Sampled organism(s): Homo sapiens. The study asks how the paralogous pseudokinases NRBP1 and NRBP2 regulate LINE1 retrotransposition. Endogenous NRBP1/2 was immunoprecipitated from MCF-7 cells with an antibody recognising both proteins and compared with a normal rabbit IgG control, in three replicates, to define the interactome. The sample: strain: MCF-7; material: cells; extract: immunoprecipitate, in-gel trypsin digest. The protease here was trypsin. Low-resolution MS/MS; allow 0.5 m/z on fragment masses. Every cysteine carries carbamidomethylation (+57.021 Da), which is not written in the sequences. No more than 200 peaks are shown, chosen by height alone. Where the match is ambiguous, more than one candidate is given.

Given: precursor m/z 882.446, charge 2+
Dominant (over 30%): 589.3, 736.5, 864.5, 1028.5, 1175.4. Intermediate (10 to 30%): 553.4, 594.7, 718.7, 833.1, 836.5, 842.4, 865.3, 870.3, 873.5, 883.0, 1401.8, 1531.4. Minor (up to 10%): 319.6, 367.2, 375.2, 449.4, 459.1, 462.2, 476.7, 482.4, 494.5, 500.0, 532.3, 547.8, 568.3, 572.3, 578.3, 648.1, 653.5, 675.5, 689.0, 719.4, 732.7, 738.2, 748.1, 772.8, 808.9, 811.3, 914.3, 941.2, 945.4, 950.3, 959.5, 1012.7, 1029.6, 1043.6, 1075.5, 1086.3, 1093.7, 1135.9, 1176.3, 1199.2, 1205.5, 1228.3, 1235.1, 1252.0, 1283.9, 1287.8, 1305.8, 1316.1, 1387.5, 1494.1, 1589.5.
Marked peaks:
mz,ion
1028.5,y9
1175.4,y10
833.1,y14++
532.3,b4
589.3,b5
736.5,b6
865.3,b7
1075.5,b9
572.3,b5-NH3
719.4,b6-NH3
945.4,b8-NH3
375.2,a3
873.5,parent-H2O++
1029.6,y9 isotope
1176.3,y10 isotope
Potential peptides:
1) VRFEGM(+15.99)EPLPSRSSR (0.95)
Modified residues: oxidation on M6
Formula: C74H122N24O24S
Theoretical neutral mass: 1762.8785 Da
Order not shown by the fragments: R2-E4, P8-L9, P10-R15